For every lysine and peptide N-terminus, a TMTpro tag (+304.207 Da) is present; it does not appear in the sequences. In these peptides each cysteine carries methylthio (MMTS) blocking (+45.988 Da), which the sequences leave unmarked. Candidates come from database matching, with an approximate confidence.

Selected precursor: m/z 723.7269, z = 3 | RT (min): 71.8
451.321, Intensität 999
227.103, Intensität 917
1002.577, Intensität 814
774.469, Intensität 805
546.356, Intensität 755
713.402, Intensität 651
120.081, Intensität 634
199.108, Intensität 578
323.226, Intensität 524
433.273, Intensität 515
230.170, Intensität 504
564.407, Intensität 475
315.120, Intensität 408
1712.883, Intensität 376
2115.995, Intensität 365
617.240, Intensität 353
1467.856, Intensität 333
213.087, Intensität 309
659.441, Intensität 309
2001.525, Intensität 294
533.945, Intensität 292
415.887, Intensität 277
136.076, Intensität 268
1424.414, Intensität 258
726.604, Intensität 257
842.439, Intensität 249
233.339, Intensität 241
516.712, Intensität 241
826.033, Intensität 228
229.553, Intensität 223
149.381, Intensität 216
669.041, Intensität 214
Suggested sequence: QLLDLDPEVECLK
ID confidence: near certain
PTMs: only the fixed ones; Molecular formula: C83[13C]14H163N17[15N]4O29S2; Error: -6.0 ppm; Explained intensity: 53%; Bond coverage: 9 of 12; From protein: Golgi phosphoprotein 3 (GOLPH3, Q9H4A6); Precursor neutral mass: 2168.159 Da; Residues the ladder does not order: L5-D6, P7-V9
Identified fragments: int(PE-CO) 199.11, int(DP) 213.09, int(PE) 227.10, b1 433.27, y1 451.32, b2 546.36, y2 564.41, b3 659.44, y3 713.40, b4 774.47, y4 842.44, b6 1002.58

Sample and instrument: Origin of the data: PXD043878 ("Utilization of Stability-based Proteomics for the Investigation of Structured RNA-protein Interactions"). Species sampled: Homo sapiens. Recorded for this sample: strain: LNCaP; material: nuclear lysate. Protease for the digest: trypsin. MS instrument: Orbitrap Exploris 480 | fragmentation: HCD.